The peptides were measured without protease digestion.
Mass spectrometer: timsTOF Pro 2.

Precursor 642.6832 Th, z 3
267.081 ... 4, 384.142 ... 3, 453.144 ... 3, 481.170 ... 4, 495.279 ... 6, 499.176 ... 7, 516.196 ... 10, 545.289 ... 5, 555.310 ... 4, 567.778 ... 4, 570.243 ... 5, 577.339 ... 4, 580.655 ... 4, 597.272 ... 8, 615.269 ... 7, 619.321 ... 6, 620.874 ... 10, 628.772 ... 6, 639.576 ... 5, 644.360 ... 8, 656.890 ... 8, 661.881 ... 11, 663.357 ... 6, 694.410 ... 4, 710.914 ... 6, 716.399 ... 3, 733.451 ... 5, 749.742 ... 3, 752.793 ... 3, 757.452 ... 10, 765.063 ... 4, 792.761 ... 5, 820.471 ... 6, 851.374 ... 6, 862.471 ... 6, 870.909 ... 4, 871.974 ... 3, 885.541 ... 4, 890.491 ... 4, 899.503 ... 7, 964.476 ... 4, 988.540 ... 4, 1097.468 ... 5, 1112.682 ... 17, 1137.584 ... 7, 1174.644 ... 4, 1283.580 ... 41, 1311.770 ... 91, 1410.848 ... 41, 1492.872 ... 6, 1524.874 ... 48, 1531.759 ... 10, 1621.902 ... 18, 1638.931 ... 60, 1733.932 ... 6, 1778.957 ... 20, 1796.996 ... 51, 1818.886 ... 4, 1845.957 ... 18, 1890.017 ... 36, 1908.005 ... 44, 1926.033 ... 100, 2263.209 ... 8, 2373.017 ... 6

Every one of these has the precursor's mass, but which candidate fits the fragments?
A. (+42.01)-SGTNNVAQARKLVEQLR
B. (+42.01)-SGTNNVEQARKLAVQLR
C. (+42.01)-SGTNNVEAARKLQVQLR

Answer: A
Matched b and y ion counts: 13 for A, 7 for B and 7 for C.

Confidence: firm, 99%
What each peak is: 545.289 y4 | 644.360 y5 | 757.452 y6 | 885.541 y7 | 1112.682 y9 | 620.874 y10 2+ | 1311.770 y11 | 1410.848 y12 | 1524.874 y13 | 1638.931 y14 | 580.655 y15 3+ | 1796.996 y16 | 516.196 b5 | 615.269 b6 | 1621.902 y14-NH3 | 1778.957 y16-H2O | 890.491 y16-NH3 2+ | 384.142 b4-H2O | 499.176 b5-NH3 | 1733.932 b16-H2O | 1926.033 parent